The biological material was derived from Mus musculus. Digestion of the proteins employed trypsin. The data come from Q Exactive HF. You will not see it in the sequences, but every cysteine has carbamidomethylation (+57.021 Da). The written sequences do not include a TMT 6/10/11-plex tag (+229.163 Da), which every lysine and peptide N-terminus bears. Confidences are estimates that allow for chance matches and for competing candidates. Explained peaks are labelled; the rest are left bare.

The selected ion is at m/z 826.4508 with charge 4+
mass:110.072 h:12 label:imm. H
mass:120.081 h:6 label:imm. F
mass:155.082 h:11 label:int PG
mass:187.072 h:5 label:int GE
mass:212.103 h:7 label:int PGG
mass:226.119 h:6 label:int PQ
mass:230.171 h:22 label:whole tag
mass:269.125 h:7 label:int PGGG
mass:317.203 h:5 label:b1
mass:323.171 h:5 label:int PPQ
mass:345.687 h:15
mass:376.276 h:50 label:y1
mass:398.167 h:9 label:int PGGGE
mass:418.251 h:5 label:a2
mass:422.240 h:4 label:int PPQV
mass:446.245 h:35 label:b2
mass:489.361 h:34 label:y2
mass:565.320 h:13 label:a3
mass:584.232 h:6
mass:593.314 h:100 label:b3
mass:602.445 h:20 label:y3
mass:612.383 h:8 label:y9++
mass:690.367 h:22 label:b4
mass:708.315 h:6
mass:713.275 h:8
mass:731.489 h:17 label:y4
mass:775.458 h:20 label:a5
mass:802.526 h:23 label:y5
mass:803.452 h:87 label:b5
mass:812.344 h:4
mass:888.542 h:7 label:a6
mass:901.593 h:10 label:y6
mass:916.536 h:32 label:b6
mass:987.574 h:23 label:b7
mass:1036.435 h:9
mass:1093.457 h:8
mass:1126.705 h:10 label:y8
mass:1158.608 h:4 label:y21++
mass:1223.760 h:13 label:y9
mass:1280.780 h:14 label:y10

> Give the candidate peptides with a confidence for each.
SEFPILAPGGGEGEEVSHGPPQVAELLK, probability 0.99

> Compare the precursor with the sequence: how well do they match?
The calculated m/z equals 826.4473; accordingly, the error equals +4.3 ppm.

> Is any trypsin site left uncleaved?
None present.

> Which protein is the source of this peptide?
A-kinase anchor protein 1, mitochondrial (Akap1, O08715), residues 220 to 247.